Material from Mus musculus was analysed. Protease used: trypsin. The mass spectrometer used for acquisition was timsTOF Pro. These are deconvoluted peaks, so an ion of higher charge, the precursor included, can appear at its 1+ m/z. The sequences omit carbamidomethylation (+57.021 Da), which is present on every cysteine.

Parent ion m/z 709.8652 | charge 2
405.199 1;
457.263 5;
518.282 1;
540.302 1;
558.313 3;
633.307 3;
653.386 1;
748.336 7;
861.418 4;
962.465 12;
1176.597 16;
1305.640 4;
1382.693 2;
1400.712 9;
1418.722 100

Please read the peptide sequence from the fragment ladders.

With m/z 709.8652 and charge 2+, the precursor has a neutral mass of 1417.716 Da.

y ladder, read from the C-terminal end, beginning with water plus a proton (19.018):
y? 405.199: +386.181 = a gap, left open
y? 518.282: +113.083 = L/I
y? 633.307: +115.025 = D
y? 748.336: +115.029 = D
y? 861.418: +113.082 = L/I
y? 962.465: +101.047 = T
y? 1176.597: +214.132 = possibly L/I + T
y? 1305.640: +129.043 = E
End of the y ladder to MH+: 113.08 = L/I

b series, N-terminal residue first, counted from a proton (1.007):
b? 457.263: +456.256 = a gap, left open
b? 558.313: +101.050 = T

The steps fix LE<214.132>TLDDL<386.181>, where a mass stands for residues that they leave open. L stands for leucine or isoleucine, which have the same mass.

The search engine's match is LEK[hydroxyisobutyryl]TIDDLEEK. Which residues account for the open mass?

Gap 214.132 -> K[hydroxyisobutyryl] (214.132)
Gap 386.181 -> EEK (386.180)
The whole peptide comes to 1417.719 Da, against 1417.716 measured.

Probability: 0.90
Annotation:
- 405.199: y3
- 457.263: b3
- 518.282: y4
- 540.302: b4-H2O
- 558.313: b4
- 633.307: y5
- 653.386: b5-H2O
- 748.336: y6
- 861.418: y7
- 962.465: y8
- 1176.597: y9
- 1305.640: y10
- 1418.722: parent